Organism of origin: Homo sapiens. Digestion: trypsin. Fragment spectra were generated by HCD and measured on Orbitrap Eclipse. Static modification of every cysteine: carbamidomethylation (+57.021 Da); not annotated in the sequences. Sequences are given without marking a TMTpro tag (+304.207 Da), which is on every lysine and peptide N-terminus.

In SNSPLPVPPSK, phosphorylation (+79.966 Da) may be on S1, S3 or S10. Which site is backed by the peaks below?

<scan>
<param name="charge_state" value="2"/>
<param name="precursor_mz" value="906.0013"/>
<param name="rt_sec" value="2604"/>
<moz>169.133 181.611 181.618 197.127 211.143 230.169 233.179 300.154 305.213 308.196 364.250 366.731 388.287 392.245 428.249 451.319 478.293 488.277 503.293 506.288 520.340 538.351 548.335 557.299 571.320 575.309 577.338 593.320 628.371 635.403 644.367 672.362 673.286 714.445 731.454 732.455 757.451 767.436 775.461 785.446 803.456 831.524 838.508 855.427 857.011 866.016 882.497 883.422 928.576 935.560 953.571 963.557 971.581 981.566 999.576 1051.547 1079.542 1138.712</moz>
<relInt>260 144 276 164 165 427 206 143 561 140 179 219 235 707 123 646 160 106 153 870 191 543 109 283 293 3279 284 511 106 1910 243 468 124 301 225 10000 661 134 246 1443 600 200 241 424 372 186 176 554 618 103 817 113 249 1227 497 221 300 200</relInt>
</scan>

It sits on S3: SNS[Phospho]PLPVPPSK. Looking at b1 at 392.245 and b2 at 506.288, the match is with S3, not with S1. Looking at y3 at 635.403, y4 at 732.455 and y6 at 928.576, the match is with S3, not with S10.

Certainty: confident
Fragment assignments:
451.32  y1
538.35  y2
635.40  y3
732.46  y4
831.52  y5
928.58  y6
1138.71  y8
392.25  b1
506.29  b2
673.29  b3
883.42  b5
1079.54  b7
520.34  y2-H2O
714.45  y4-H2O
488.28  b2-H2O
575.31  b3-H3PO4
672.36  b4-H3PO4
785.45  b5-H3PO4
882.50  b6-H3PO4
981.57  b7-H3PO4
364.25  a1
478.29  a2
855.43  a5
1051.55  a7
857.01  precursor-H3PO4^2
169.13  int(PV-CO)
197.13  int(PV)
211.14  int(PL)
308.20  int(PLP)
305.21  tag ion